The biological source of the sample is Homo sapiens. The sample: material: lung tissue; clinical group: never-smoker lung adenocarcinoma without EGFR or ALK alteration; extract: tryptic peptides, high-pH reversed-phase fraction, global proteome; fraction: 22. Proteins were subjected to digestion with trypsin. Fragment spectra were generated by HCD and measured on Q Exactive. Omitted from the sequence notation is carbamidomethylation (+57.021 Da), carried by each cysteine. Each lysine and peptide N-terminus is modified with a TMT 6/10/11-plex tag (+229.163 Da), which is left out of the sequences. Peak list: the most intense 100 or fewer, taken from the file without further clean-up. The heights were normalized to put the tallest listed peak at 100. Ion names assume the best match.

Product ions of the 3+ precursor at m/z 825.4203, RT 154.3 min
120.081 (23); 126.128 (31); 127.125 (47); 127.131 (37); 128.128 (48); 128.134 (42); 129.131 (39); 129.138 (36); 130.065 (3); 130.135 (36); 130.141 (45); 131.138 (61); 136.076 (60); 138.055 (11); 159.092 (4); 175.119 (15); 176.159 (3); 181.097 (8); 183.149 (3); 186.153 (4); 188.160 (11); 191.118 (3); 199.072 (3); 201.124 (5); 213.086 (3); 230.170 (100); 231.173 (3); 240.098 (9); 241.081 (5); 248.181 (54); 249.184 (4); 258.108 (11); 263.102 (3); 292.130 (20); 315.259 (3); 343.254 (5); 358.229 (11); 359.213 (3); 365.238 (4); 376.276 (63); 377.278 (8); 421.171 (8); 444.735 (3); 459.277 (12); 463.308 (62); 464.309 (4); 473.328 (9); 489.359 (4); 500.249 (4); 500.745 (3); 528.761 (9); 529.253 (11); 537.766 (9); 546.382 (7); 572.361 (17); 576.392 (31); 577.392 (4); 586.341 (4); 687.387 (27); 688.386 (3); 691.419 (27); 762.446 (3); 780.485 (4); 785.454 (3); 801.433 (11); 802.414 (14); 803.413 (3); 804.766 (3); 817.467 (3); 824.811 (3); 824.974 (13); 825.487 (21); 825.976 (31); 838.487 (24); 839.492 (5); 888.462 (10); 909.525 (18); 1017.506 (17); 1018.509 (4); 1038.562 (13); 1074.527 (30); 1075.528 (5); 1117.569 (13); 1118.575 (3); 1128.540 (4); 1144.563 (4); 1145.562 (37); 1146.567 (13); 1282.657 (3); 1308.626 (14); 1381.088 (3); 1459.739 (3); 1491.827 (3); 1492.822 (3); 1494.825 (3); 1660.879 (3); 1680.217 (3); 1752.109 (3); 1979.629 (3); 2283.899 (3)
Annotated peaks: y1 +K 376.276; y2 +S 463.308; y3 +I 576.392; y4 +D 691.419; y5 +F 838.487; y6 +A 909.525; y7 +E 1038.562; b1 +Q 358.229; b2 +T 459.277; b3 +I 572.361; b4 +D 687.387; b5 +N 801.433; b6 +S 888.462; b7 +Q[+0.9840] 1017.506; b8 +G 1074.527; b9 +A 1145.562; b10 +Y 1308.626; b9-NH3 1128.540; a9 1117.569; int. IS 201.124; int. QE-H2O 240.098; int. QE 258.108; int. FD 263.102; int. YQ 292.130; int. YQE 421.171; F immonium 120.081; Y immonium 136.076; intact tag 230.170; reporter ion 126.128; reporter ion 127.125; reporter ion 127.131; reporter ion 128.128; reporter ion 128.134; reporter ion 129.131; reporter ion 129.138; reporter ion 130.135; reporter ion 130.141; reporter ion 131.138; intact tag M+1 231.173; y1 M+1 377.278; y2 M+1 464.309; y3 M+1 577.392; b4 M+1 688.386; y5 M+1 839.492; b7 M+1 1018.509; b8 M+1 1075.528; a9 M+1 1118.575; b9 M+1 1146.567
Proposed peptides:
1) QTIDNSQ[+0.9840]GAYQEAFDISK	very high, 99%
PTMs: deamidation on Q7; Calculated monoisotopic mass: 2473.2378 Da; Error: +0.5 ppm; Explained intensity: 77%; Bond coverage: 17 of 17; Protein: 14-3-3 protein theta (YWHAQ, P27348); Location: 140-157; Protein's organism: Homo sapiens; Neutral mass: 2473.239 Da; Order not fixed by the main ion series: none